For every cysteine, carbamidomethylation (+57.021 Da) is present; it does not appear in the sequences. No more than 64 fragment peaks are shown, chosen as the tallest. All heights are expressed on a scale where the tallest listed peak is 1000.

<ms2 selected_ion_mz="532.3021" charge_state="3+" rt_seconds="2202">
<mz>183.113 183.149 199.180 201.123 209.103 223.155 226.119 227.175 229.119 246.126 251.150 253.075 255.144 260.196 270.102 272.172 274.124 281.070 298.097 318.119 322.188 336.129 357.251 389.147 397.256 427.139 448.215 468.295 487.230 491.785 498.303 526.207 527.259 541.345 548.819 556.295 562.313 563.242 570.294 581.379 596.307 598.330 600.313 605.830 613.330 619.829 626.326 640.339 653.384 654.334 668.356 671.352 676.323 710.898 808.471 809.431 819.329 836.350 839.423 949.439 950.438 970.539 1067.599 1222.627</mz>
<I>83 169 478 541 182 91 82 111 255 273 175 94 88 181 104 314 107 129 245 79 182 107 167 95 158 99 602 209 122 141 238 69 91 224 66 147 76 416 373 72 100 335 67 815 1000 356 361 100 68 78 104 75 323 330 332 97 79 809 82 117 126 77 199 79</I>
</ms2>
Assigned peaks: 201.123 [a_2], 229.119 [b_2], 260.196 [y_2], 357.251 [y_3], 491.785 [y_9++], 498.303 [b_4], 527.259 [internal PERGS], 570.294 [b_10++], 596.307 [b_5-NH3], 613.330 [b_5], 619.829 [b_11++], 626.326 [internal PERGSV], 668.356 [b_12++], 839.423 [b_7]
Best candidate: DLLRDPERGSVPLK
ID confidence: very strong, 99%
Modifications: none
Calculated mass: 1593.8839 Da
Precursor mass error: +0.4 ppm
Intensity explained: 29%
Protein: Calpain-like cysteine peptidase (LMXM_27_0490, E9AYV1)
Taxon: Leishmania mexicana
Measured neutral mass: 1593.884 Da
Stretches of unproven order: D1-L2, L3-R4, P6-E7, R8-S10, L13-K14

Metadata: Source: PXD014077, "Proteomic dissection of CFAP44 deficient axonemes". Sample organism: Leishmania mexicana MHOM/GT/2001/U1103. Sample conditions: strain: MHOM/GT/2001/U1103 Cas9 T7; material: flagellar skeletons (axonemes) of promastigotes; genotype: parental (Cas9 T7); extract: detergent- and salt-insoluble flagellar skeleton fraction. The proteins underwent trypsin digestion. Fragmentation was carried out by HCD, with Q Exactive as the instrument.